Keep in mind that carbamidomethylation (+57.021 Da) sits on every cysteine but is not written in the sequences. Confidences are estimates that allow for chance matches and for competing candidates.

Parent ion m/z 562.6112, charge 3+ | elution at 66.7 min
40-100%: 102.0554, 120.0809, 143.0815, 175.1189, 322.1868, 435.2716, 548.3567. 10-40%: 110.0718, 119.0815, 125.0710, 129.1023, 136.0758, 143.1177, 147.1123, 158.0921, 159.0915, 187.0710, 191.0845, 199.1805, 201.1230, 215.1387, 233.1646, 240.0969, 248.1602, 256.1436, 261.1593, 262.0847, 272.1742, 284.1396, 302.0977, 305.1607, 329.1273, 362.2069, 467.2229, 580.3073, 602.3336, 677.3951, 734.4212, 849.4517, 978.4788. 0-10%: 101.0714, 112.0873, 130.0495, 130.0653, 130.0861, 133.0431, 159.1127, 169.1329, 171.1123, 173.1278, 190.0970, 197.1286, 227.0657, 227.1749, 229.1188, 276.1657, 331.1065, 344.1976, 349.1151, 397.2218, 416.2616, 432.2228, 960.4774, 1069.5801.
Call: FLTCSVEDGELIFR 0.99
Modifications: only the fixed ones
Bond coverage: 10 of 13
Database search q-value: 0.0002
Taxon: Mus musculus
Order not shown by the fragments: F1-L2, C4-V6
What each peak is:
102.0554  Imm-E
112.0873  Imm-R-NH3
120.0809  Imm-F
133.0431  Imm-C(cam)
158.0921  y1-NH3
175.1189  y1
187.0710  internal GE
197.1286  internal LT-H2O
199.1805  internal LI-CO
201.1230  internal VE-CO
215.1387  internal LT
227.1749  internal LI
229.1188  internal VE
233.1646  a2
261.1593  b2
262.0847  internal TC
302.0977  internal EDG
305.1607  y2-NH3
322.1868  y2
331.1065  internal TCS-H2O
344.1976  b3-H2O
349.1151  internal TCS
362.2069  b3
435.2716  y3
548.3567  y4
677.3951  y5
734.4212  y6
849.4517  y7
960.4774  y8-H2O
978.4788  y8

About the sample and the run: Organism: Mus musculus. Experimental condition: strain: C57BL/6J; material: hippocampus; time: 7 days after status epilepticus induction. The proteins underwent trypsin digestion. Source instrument: Q Exactive.